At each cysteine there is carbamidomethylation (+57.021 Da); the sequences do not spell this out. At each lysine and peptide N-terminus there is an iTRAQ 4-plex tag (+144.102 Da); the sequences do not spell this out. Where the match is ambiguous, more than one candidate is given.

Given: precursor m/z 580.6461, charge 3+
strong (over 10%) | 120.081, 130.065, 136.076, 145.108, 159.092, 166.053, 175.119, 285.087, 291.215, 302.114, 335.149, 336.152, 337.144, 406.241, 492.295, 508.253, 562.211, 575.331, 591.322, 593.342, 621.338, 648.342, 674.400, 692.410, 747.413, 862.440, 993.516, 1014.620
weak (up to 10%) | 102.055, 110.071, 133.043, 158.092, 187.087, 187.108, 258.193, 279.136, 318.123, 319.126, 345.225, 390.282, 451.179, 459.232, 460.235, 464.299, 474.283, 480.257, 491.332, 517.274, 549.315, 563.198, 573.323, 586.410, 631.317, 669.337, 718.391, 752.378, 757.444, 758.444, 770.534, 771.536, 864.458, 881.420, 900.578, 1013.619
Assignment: ISFTVWDVGGQDK, 0.99
Precursor mass error: +1.8 ppm
Explained intensity: 44%
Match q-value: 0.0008
Observed mass: 1738.916 Da
Peptide ends: one end was not made by the enzyme
Stretches of unproven order: G10-Q11
Fragment ions: 120.081 = F immonium; 145.108 = intact tag; 159.092 = W immonium; 258.193 = b1; 291.215 = y1; 302.114 = int. WD; 345.225 = b2; 406.241 = y2; 464.299 = a3; 474.283 = b3-H2O; 492.295 = b3; 517.274 = y3-NH3; 575.331 = b4-H2O; 591.322 = y4; 593.342 = b4; 631.317 = y5-NH3; 648.342 = y5; 674.400 = b5-H2O; 692.410 = b5; 747.413 = y6; 862.440 = y7; 993.516 = b7

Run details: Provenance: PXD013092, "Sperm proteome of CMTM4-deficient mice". The sample derives from Mus musculus. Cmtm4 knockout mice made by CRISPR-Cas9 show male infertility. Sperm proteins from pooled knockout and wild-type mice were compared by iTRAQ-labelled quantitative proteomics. Sample details: material: sperm; itraq mix: Cmtm4 knockout and wild type. Proteolysis: trypsin. Acquisition instrument: Q Exactive.